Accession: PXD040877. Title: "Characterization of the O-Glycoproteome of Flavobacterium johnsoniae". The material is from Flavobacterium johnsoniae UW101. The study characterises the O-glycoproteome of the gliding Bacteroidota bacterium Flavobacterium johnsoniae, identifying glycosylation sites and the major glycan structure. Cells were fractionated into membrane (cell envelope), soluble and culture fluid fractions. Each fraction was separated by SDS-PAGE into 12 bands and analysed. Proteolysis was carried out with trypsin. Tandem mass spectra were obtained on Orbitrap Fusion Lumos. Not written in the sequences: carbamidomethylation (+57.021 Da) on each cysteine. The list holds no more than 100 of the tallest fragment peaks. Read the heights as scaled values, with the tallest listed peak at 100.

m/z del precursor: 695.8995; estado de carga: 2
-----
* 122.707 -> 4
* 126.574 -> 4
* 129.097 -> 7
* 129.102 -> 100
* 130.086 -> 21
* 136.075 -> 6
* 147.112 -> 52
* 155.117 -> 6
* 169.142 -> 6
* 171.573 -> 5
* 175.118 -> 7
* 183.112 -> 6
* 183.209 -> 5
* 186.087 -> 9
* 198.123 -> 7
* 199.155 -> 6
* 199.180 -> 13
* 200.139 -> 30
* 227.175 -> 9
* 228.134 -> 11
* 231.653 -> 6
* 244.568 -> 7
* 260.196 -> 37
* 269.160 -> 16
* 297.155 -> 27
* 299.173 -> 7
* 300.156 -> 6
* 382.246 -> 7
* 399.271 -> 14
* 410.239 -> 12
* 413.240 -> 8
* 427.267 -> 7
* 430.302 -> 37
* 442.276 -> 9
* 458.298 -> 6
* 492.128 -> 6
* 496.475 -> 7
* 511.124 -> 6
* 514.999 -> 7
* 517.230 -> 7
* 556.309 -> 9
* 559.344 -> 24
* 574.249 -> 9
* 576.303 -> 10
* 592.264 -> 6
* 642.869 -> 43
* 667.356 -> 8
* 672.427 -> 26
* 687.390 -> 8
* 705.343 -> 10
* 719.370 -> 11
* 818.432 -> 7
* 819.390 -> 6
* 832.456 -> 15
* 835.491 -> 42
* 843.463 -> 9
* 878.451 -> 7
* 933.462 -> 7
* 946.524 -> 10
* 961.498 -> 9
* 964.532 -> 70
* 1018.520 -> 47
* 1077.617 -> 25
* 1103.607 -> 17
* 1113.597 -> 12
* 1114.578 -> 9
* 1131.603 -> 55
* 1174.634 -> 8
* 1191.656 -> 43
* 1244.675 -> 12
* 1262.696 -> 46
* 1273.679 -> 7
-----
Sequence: KANIEYLEGLIK
Estimated confidence: almost certain
Elemental formula: C64H107N15O19 | Calculated monoisotopic mass: 1389.7868 Da | Precursor error: -1.7 ppm | Intensity explained: 77% | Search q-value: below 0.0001 | Species: Flavobacterium johnsoniae | Residues the ladder does not order: none
Assigned peaks: [(129.10, "y1-H2O"), (130.09, "y1-NH3"), (136.08, "immonium Y"), (147.11, "y1"), (183.11, "b2-NH3"), (186.09, "int. AN"), (199.18, "int. LI-CO"), (200.14, "b2"), (227.18, "int. LI"), (228.13, "int. NI"), (260.20, "y2"), (297.16, "b3-NH3"), (299.17, "int. ANI"), (300.16, "int. LEG"), (399.27, "a4"), (410.24, "b4-NH3"), (413.24, "int. LEGL"), (427.27, "b4"), (430.30, "y4"), (556.31, "b5"), (559.34, "y5"), (672.43, "y6"), (687.39, "precursor-NH3^2+"), (719.37, "b6"), (832.46, "b7"), (835.49, "y7"), (946.52, "y8-H2O"), (961.50, "b8"), (964.53, "y8"), (1018.52, "b9"), (1077.62, "y9"), (1103.61, "a10"), (1113.60, "b10-H2O"), (1114.58, "b10-NH3"), (1131.60, "b10"), (1174.63, "y10-NH3"), (1191.66, "y10"), (1244.68, "b11"), (1262.70, "y11")]